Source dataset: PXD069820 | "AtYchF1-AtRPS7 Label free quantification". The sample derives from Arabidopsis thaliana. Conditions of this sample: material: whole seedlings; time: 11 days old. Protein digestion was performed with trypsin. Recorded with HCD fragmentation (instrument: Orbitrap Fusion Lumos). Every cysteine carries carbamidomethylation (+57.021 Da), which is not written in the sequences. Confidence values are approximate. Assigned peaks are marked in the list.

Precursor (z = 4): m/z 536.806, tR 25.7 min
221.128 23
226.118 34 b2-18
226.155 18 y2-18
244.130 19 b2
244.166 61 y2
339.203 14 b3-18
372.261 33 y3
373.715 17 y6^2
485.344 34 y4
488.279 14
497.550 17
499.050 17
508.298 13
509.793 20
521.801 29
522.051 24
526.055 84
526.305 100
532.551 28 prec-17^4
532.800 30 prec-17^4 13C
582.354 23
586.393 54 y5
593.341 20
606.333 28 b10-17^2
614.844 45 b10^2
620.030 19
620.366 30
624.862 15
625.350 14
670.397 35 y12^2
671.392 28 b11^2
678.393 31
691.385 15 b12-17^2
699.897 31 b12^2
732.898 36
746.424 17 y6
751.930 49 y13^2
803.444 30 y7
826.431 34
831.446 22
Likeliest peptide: DKLNK(carb)YGRPLLGCTIKPK (65%); or (carb)-DKLNKYGRPLLGCTIKPK (15%)
These differ only in where the modification sits.
Precursor neutral mass: 2143.195 Da